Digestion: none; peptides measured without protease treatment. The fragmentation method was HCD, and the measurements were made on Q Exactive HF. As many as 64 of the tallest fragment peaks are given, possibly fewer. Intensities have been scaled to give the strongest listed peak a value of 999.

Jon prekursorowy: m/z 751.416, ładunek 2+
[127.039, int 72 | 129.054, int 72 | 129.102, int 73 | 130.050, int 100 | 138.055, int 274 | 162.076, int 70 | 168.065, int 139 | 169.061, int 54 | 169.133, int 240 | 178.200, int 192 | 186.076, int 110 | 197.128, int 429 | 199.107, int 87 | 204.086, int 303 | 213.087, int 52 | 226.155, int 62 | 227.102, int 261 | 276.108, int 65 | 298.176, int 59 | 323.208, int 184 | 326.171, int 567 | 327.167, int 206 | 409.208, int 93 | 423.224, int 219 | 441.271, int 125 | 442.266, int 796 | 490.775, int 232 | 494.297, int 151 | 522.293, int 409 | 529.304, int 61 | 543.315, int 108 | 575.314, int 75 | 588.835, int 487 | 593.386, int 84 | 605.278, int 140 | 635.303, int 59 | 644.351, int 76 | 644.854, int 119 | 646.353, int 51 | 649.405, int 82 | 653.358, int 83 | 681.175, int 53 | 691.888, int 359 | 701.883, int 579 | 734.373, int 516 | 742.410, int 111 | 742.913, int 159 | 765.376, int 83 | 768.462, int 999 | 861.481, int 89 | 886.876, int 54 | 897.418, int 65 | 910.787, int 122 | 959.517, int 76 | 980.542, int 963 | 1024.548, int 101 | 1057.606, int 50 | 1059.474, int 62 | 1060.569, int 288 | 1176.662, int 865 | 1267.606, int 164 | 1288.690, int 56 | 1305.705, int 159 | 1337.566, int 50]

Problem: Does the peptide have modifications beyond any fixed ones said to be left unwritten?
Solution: None to report.

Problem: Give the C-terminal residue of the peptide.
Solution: The residue is threonine (T).

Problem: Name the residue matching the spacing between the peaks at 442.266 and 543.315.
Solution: Delta = 101.049; match: threonine (T) (residue mass 101.048).

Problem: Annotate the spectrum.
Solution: 768.462 y7, 980.542 y9, 1176.662 y11, 442.266 y4, 701.883 y13++, 326.171 b3, 734.373 b7, 588.835 y11++, 197.128 b2, 522.293 b5, 691.888 b13++, 1060.569 b10, 227.102 int PE, 169.133 a2, 490.775 y9++, 423.224 b4, 323.208 int PPK, 1305.705 y12, 742.913 parent-H2O++ M+1, 494.297 a5, 644.854 y12-H2O++ M+1, 742.410 parent-H2O++, 543.315 y5, 409.208 int PVPD, 199.107 int TP, 653.358 y12++, 649.405 int PKTPPK, 959.517 b9, 644.351 y12-H2O++, 226.155 int PK, 298.176 a3, 635.303 int PEPVPD, 1288.690 y12-NH3, 213.087 int PD

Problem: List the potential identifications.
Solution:
1. VPEPVPDPKTPPKT, 99%